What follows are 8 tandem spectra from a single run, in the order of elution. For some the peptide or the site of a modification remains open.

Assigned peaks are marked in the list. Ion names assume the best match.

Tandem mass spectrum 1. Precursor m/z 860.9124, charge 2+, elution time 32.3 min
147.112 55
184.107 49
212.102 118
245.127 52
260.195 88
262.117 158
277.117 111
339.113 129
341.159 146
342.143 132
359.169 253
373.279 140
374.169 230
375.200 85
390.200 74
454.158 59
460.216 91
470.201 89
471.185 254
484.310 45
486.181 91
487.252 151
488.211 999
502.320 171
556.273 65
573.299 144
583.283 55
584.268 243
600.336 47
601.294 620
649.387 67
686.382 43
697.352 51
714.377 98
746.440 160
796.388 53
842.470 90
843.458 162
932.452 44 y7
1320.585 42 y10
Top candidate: ISSLSWDYIHTQDR
Conf.: low

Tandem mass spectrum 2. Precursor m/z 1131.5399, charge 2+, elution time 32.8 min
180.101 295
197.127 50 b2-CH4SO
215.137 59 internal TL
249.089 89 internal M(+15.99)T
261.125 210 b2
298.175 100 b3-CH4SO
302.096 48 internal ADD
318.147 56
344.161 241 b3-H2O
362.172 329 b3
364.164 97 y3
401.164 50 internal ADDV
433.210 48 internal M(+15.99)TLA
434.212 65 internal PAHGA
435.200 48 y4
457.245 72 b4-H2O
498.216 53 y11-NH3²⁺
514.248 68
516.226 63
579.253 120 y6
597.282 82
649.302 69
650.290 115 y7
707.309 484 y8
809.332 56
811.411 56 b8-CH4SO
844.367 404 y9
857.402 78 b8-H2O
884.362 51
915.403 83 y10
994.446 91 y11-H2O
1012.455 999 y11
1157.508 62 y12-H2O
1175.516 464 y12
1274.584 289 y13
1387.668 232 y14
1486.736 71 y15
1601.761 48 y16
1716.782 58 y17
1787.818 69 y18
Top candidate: IM(+15.99)TLADDVIVYPAHGAGSAC(+57.02)GK
Conf.: very high
PTMs: oxidation on M2 and carbamidomethylation on C20
Explained intensity: 88%
Bond coverage: 17 of 21
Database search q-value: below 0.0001
Source protein: Beta-lactamase domain protein (Fjoh_4881, A5FA92)
Residues the ladder does not order: I1-M2, G17-S18, C20-K22

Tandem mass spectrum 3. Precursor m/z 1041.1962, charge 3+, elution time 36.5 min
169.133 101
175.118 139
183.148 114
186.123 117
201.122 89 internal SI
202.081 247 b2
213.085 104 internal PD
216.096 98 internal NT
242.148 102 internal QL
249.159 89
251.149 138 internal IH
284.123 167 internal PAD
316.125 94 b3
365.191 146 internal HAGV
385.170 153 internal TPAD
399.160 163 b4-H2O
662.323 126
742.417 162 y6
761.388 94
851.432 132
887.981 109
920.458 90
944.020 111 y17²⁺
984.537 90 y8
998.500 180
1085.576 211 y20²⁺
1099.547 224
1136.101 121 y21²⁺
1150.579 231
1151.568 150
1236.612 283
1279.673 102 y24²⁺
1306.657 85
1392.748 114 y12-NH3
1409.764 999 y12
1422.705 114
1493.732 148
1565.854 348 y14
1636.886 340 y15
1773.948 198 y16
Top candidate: NSNTFSSITPADIHAGVPSQLLENRPDIK
Conf.: high
PTMs: none
Explained intensity: 63%
Bond coverage: 12 of 28
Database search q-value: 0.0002
Source protein: RND efflux system, outer membrane lipoprotein, NodT family (Fjoh_4409, A5FBL1)
Residues the ladder does not order: N1-S2, T4-F5, S6-I8, P10-D12, G16-V17, P18-L21, L22-E23, N24-K29

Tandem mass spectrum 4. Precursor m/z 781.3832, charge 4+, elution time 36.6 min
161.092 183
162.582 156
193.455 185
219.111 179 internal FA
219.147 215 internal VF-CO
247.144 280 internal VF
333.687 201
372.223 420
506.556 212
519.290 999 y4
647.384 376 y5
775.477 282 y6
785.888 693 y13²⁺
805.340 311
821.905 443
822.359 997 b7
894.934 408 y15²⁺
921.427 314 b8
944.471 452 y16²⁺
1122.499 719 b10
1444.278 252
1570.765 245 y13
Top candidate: KDTTDFNVSNIVFASDFTDETKKPFQK
Conf.: high
PTMs: none
Explained intensity: 72%
Bond coverage: 9 of 26
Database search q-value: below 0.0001
Source protein: UspA domain protein (Fjoh_1627, A5FJF6)
Residues the ladder does not order: K1-N7, S9-N10, F13-A14, S15-T21, P24-K27

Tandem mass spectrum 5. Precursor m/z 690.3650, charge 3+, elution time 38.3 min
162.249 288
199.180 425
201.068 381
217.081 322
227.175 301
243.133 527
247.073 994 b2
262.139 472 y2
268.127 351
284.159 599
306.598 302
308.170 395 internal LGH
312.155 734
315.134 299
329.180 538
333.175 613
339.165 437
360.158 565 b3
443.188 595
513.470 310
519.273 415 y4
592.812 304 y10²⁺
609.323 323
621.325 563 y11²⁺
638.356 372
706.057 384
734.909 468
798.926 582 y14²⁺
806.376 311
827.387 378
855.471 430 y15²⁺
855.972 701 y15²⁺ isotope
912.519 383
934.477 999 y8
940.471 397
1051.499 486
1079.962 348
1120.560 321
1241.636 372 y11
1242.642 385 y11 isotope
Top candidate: MDILELLGHIGKTEEKDK
Conf.: high
PTMs: none
Explained intensity: 39%
Bond coverage: 8 of 17
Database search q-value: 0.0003
Source protein: Peptidyl-prolyl cis-trans isomerase (Fjoh_3911, A5FCZ3)
Residues the ladder does not order: M1-D2, E5-L7, H9-I10, G11-E14, E15-K16, D17-K18

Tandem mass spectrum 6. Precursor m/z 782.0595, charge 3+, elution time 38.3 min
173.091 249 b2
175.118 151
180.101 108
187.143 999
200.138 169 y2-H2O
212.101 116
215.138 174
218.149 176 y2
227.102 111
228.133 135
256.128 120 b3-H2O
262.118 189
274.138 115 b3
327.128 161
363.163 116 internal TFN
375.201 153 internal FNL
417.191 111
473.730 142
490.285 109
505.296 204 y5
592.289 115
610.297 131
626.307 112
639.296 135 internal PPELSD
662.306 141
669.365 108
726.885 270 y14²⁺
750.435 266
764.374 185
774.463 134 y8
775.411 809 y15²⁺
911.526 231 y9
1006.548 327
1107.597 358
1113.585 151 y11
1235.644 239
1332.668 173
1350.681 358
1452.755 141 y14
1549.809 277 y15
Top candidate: TATFNLM(+15.99)PPELSDHGIVSSLAK
Conf.: high
PTMs: oxidation on M7
Explained intensity: 41%
Bond coverage: 9 of 21
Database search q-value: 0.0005
Source protein: Oxygen sensor histidine kinase NreB (Fjoh_4627, A5FAZ2)
Residues the ladder does not order: T1-A2, F4-M7, P9-L11, S12-D13, G15-V17, S18-L20, A21-K22

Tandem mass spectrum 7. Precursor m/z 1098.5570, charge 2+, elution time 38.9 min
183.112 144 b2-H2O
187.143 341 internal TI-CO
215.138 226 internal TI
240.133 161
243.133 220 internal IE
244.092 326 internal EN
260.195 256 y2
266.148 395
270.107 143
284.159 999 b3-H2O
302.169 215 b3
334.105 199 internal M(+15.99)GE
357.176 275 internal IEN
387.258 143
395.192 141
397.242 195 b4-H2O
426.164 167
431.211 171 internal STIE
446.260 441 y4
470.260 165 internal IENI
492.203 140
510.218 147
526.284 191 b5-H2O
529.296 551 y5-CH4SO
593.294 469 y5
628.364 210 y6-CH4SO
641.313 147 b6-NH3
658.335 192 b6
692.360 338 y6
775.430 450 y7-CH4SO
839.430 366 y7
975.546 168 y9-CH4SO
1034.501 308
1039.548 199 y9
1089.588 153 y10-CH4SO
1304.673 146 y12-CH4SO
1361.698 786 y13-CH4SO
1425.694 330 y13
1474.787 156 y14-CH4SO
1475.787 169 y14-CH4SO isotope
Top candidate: LSTIENIGNTNSIFVM(+15.99)GEIK
Conf.: high
PTMs: oxidation on M16
Explained intensity: 84%
Bond coverage: 9 of 19
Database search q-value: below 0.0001
Source protein: Transcriptional regulator, AsnC family (Fjoh_1520, A5FJR9)
Residues the ladder does not order: L1-T3, I4-N6, G8-N11, S12-I13, G17-E18, I19-K20

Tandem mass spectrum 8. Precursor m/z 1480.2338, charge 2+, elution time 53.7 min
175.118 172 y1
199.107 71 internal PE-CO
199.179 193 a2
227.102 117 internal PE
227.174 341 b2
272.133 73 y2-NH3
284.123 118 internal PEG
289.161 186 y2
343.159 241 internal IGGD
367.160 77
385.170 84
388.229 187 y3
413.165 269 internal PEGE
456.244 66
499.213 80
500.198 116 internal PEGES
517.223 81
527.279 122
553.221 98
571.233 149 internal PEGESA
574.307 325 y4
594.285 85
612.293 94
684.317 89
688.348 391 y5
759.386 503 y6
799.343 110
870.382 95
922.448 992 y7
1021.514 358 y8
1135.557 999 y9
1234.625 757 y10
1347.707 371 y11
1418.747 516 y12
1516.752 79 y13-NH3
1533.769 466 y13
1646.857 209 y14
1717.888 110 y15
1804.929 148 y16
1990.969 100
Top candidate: ILIGGDSSPEGESAIDALVNVYANWVNR
Conf.: very high
PTMs: none
Explained intensity: 88%
Bond coverage: 17 of 27
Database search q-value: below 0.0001
Source protein: UDP-glucose 6-dehydrogenase (Fjoh_0358, A5FN20)
Residues the ladder does not order: I3-E12

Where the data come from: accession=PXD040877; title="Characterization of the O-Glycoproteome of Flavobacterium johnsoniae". Organism: Flavobacterium johnsoniae UW101. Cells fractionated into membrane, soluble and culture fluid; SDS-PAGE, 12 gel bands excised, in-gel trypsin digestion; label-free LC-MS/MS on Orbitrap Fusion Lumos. Digestion: trypsin. Data were collected on Orbitrap Fusion Lumos.